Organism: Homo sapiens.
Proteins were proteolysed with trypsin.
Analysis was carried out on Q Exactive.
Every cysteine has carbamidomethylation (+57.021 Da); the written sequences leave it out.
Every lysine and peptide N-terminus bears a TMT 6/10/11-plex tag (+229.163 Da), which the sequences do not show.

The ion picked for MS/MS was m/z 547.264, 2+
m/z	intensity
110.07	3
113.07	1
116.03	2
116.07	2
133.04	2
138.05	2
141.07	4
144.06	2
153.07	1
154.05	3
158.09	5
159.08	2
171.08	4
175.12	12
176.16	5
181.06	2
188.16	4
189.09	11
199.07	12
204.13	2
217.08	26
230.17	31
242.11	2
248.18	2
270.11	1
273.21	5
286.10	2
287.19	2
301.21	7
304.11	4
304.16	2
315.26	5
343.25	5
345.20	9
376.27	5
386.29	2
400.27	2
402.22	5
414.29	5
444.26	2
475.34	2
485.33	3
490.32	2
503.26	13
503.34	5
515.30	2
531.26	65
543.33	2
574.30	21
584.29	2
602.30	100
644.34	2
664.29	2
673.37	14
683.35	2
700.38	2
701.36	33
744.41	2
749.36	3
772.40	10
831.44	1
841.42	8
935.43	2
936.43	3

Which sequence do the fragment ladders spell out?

For precursor m/z 547.264 and charge 2+: neutral mass 1092.513 Da.

Series: b; read from: N-terminus; start: a proton (1.007):
b1 345.20: +344.19 = D with the terminal +229.16
b2 402.22: +57.02 = G
b3 531.26: +129.04 = E
b4 602.30: +71.04 = A
b5 701.36: +99.06 = V
b6 772.40: +71.04 = A
Step from the last b ion to MH+ less water: 303.11 = an open gap

Together the steps give DGEAVA<303.11>, with each open stretch written as its mass.

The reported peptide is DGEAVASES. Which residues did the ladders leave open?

- SES: calculated 303.107, observed 303.11
The whole peptide comes to 1092.514 Da, against 1092.513 measured.

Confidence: 95%
Peaks accounted for: 141.07 internal AS-H2O | 159.08 internal AS | 217.08 y2-H2O | 230.17 cleaved tag | 304.11 y3-H2O | 345.20 b1 | 402.22 b2 | 503.26 a3 | 531.26 b3 | 574.30 a4 | 584.29 b4-H2O | 602.30 b4 | 673.37 a5 | 683.35 b5-H2O | 701.36 b5 | 744.41 a6 | 772.40 b6 | 841.42 b7-H2O